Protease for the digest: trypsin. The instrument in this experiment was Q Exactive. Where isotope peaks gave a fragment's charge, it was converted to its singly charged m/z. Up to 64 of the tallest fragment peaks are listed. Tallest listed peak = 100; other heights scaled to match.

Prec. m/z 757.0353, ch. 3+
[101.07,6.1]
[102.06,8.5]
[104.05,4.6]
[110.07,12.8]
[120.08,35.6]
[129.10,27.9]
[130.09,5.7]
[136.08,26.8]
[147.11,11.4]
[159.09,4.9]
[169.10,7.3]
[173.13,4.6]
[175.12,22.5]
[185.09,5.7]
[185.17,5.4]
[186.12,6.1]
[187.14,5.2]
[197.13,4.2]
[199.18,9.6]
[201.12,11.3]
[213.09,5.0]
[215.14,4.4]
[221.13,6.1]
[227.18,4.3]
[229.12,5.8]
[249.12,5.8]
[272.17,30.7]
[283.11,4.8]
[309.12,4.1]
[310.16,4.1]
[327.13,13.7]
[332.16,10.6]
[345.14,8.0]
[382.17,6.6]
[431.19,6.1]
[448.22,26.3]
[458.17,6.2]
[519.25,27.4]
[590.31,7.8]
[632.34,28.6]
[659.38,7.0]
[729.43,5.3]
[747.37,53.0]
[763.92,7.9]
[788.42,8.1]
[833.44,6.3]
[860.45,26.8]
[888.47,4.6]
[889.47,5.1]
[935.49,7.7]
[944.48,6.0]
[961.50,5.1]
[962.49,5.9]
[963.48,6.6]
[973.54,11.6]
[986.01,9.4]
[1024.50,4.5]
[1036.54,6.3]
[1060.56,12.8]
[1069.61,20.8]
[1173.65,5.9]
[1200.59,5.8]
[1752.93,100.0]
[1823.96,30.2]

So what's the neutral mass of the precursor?
2268.084 Da, the result of (m/z minus 1.00728) times 3.

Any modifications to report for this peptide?
Yes. To be listed: carbamidomethylation on C6.

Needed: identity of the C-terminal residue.
Arginine, i.e. R.

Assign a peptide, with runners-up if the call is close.
ETNMQC(+57.02)FGKLSLIDLAGSER
Conf.: confident
Not ruled out: none in contention

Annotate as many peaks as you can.
imm. Q (101.07), a1 (102.06), imm. M (104.05), imm. F (120.08), y1 (175.12), b2-H2O (213.09), b3-H2O (327.13), b3 (345.14), y4-NH3 (431.19), y4 (448.22), b4-H2O (458.17), y5 (519.25), y6 (632.34), y7 (747.37), y15 2+ (833.44), y8 (860.45), y9 (973.54), y10 (1060.56), y11 (1173.65)